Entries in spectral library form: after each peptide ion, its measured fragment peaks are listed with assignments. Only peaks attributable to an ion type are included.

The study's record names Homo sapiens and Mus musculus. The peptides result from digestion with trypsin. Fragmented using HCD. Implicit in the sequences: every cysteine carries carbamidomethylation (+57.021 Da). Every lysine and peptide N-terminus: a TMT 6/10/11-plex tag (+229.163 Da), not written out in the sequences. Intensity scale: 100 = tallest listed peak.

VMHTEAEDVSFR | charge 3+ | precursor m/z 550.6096
110.071; 50 Imm-H | 120.080; 10 Imm-F | 175.118; 29 y1 | 201.087; 7 internal EA |
203.102; 9 internal TE-CO | 230.170; 18 intact tag | 231.097; 10 internal TE | 299.172; 40 b3^2 |
301.243; 9 a1 | 316.115; 8 internal AED | 329.238; 33 b1 | 340.691; 42 b4-H2O^2 |
349.696; 26 b4^2 | 405.212; 27 b5-H2O^2 | 409.219; 18 y3 | 414.218; 18 b5^2 |
440.732; 10 b6-H2O^2 | 449.735; 9 b6^2 | 460.279; 100 b2 | 508.288; 47 y4 |
544.606; 9 precursor-H2O^3 | 562.766; 14 b8-H2O^2 | 569.343; 13 a3 | 571.770; 12 b8^2 |
597.338; 27 b3 | 623.314; 29 y5 | 752.357; 28 y6 | 823.394; 53 y7 |
934.419; 10 y8-H2O | 952.436; 26 y8 | 1053.481; 19 y9
Est. probability: 0.99

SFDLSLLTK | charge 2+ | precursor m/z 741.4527
120.080; 9 Imm-F | 230.170; 100 intact tag | 317.203; 13 b1 | 376.276; 49 y1 |
477.324; 19 y2 | 579.300; 51 b3 | 590.408; 11 y3 | 732.444; 9 precursor-H2O^2 |
779.418; 18 b5 | 790.526; 11 y5 | 892.501; 13 b6 | 903.606; 13 y6 |
1005.586; 9 b7
Est. probability: 0.99